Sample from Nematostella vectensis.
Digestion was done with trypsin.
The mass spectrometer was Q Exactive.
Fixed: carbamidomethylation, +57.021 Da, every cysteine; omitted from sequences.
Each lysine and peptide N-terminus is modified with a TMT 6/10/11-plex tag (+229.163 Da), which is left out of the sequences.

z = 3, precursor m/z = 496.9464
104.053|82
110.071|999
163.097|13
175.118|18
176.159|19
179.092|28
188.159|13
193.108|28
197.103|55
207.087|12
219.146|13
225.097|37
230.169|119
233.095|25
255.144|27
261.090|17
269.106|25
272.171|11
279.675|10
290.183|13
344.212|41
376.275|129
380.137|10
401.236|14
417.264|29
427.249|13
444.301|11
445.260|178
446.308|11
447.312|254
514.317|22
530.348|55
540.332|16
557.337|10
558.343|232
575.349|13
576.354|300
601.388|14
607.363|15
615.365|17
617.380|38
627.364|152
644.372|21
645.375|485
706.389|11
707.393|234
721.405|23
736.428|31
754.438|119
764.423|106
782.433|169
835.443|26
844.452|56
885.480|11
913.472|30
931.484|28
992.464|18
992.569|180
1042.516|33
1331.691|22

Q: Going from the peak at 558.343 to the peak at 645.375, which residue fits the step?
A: For a gap of 87.032, the match is serine (S), with residue mass 87.032.

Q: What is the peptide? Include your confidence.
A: NTISHMEAK
Confidence in the match: almost certain, 99%

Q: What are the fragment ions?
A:
104.053  Imm-M
110.071  Imm-H
197.103  internal-SH-CO
207.087  internal-SH-H2O
225.097  internal-SH
230.169  tag ion
233.095  internal-ME-CO
261.090  internal-ME
269.106  internal-HM
279.675  y3-H2O++
344.212  b1
376.275  y1
417.264  a2
427.249  b2-H2O
445.260  b2
447.312  y2
530.348  a3
540.332  b3-H2O
558.343  b3
576.354  y3
617.380  a4
627.364  b4-H2O
645.375  b4
707.393  y4
754.438  a5
764.423  b5-H2O
782.433  b5
844.452  y5
885.480  a6
913.472  b6
931.484  y6
1042.516  b7

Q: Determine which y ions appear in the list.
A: y1, y2, y3, y4, y5 and y6.

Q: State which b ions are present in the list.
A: b1, b2, b3, b4, b5, b6 and b7.

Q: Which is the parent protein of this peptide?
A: Vacuolar protein sorting-associated protein 35 (NEMVEDRAFT_v1g161846, A7RRD4), residues 744 to 752.

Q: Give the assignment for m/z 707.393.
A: m/z 707.393 is labelled y4, which refers to the last 4 residues (MEAK), charge 1+.